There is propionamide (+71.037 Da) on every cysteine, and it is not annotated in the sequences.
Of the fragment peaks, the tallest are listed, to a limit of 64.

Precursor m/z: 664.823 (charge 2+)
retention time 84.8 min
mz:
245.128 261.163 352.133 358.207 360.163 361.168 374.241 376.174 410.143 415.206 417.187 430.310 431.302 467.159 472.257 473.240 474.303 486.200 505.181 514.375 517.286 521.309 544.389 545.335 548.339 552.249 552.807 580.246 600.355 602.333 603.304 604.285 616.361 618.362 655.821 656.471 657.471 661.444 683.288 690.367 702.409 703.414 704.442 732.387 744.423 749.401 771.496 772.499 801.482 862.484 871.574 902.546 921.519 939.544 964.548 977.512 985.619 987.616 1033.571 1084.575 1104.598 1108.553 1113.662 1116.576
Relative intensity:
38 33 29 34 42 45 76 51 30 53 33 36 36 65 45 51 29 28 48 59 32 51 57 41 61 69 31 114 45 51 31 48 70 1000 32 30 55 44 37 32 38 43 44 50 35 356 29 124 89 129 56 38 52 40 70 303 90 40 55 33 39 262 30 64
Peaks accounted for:
y3 +INK	374.241
y4 +F	521.309
y5 +P	618.362
y6 +M	749.401
y7 +L	862.484
y8 +D	977.512
y9 +M	1108.553
b3 +GYM	352.133
b4 +D	467.159
b5 +L	580.246
a5	552.249
p-H2O^2	655.821
internal PF	245.128
internal PFIN	472.257
Proposed sequence: GYMDLMPFINK, very high, 99%
Molecular formula: C61H93N13O16S2
Calculated mass: 1327.6305 Da
Matched intensity: 52%
Measured neutral mass: 1327.631 Da
Residues the ladder does not order: G1-Y2, I9-K11

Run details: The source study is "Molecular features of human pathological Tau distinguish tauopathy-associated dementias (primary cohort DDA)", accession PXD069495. The sample under study is from Homo sapiens. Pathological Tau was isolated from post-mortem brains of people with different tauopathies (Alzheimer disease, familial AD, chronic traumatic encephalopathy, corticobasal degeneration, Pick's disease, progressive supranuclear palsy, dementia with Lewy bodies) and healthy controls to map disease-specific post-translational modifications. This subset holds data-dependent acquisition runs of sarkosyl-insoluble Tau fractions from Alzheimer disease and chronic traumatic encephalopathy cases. The proteins underwent trypsin digestion. MS instrument: timsTOF Pro.